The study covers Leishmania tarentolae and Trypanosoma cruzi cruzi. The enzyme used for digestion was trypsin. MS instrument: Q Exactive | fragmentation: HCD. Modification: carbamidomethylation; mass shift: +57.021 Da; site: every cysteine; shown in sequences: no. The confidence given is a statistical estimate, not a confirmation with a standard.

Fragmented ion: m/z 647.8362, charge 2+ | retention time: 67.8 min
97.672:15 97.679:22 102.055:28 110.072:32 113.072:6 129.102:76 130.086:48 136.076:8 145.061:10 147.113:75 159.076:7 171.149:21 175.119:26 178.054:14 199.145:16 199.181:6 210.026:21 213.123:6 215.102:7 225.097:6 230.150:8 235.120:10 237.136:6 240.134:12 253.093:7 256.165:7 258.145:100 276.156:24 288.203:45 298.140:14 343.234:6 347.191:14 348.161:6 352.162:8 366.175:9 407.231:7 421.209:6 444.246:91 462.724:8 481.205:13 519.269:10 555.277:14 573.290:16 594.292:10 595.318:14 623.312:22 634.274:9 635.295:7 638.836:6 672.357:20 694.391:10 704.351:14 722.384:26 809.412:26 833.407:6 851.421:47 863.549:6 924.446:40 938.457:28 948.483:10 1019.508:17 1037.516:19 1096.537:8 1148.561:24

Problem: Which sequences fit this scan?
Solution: {"SGLLDHVEPAEK": "99%"}

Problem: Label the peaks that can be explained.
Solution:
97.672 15 ?
97.679 22 ?
102.055 28 imm(E)
110.072 32 imm(H)
113.072 6 ?
129.102 76 y1-H2O
130.086 48 y1-NH3
136.076 8 ?
145.061 10 b2
147.113 75 y1
159.076 7 ?
171.149 21 ?
175.119 26 ?
178.054 14 ?
199.145 16 ?
199.181 6 ?
210.026 21 ?
213.123 6 ?
215.102 7 ?
225.097 6 int. DH-CO
230.150 8 a3
235.120 10 ?
237.136 6 int. HV
240.134 12 b3-H2O
253.093 7 int. DH
256.165 7 ?
258.145 100 b3
276.156 24 y2
288.203 45 ?
298.140 14 int. EPA
343.234 6 ?
347.191 14 y3
348.161 6 ?
352.162 8 int. DHV
366.175 9 int. LDH
407.231 7 ?
421.209 6 ?
444.246 91 y4
462.724 8 y8^2
481.205 13 int. DHVE
519.269 10 y9^2
555.277 14 y5-H2O
573.290 16 y5
594.292 10 ?
595.318 14 y11-H2O^2
623.312 22 b6
634.274 9 ?
635.295 7 ?
638.836 6 parent-H2O^2
672.357 20 y6
694.391 10 a7
704.351 14 ?
722.384 26 b7
809.412 26 y7
833.407 6 b8-H2O
851.421 47 b8
863.549 6 ?
924.446 40 y8
938.457 28 ?
948.483 10 b9
1019.508 17 b10
1037.516 19 y9
1096.537 8 ?
1148.561 24 b11

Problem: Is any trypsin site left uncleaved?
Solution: Zero.

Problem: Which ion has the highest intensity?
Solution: At m/z 258.145 the ion is b3, which denotes the first 3 residues (SGL), charge 1+.

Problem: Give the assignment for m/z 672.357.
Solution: m/z 672.357 is identified as y6, representing the last 6 residues (VEPAEK), charge 1+.